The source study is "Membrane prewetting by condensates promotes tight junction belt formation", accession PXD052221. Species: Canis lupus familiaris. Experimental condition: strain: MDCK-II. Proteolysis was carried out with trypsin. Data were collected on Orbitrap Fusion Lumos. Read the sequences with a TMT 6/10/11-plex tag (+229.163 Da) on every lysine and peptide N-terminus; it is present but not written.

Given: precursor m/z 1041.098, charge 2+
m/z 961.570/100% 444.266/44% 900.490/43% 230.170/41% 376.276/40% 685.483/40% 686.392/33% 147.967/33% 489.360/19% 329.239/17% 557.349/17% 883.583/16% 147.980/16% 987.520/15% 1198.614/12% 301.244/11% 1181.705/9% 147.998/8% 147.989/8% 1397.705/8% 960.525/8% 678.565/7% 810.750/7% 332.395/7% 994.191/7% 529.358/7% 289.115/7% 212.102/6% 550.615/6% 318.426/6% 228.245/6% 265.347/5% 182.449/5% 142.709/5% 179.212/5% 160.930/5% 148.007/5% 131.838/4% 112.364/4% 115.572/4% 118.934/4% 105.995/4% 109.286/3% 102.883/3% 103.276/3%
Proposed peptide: VDIEVDSPNPTPVIK (99%)
Modifications: only the fixed ones
Monoisotopic mass: 2080.1822 Da
Matched intensity: 56%
Bond coverage: 10 of 14
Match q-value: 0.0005
From protein: Nucleoporin SEH1 (SEH1L, A0A8C0RBE7)
Residues: 2036-2050
Measured neutral mass: 2080.181 Da
Stretches of unproven order: V5-D6, P8-N9, P10-T11, P12-V13
Matched peaks:
m/z 961.570/100% [unknown] 444.266/44% [b2] 900.490/43% [b6] 230.170/41% [tag ion] 376.276/40% [y1] 685.483/40% [y4] 686.392/33% [b4] 147.967/33% [unknown] 489.360/19% [y2] 329.239/17% [b1] 557.349/17% [b3] 883.583/16% [y6] 147.980/16% [unknown] 987.520/15% [b7] 1198.614/12% [b9] 301.244/11% [a1] 1181.705/9% [y9] 147.998/8% [unknown] 147.989/8% [unknown] 1397.705/8% [unknown] 960.525/8% [unknown] 678.565/7% [unknown] 810.750/7% [unknown] 332.395/7% [unknown] 994.191/7% [unknown] 529.358/7% [a3] 289.115/7% [unknown] 212.102/6% [int. PN] 550.615/6% [unknown] 318.426/6% [unknown] 228.245/6% [unknown] 265.347/5% [unknown] 182.449/5% [unknown] 142.709/5% [unknown] 179.212/5% [unknown] 160.930/5% [unknown] 148.007/5% [unknown] 131.838/4% [unknown] 112.364/4% [unknown] 115.572/4% [unknown] 118.934/4% [unknown] 105.995/4% [unknown] 109.286/3% [unknown] 102.883/3% [unknown] 103.276/3% [unknown]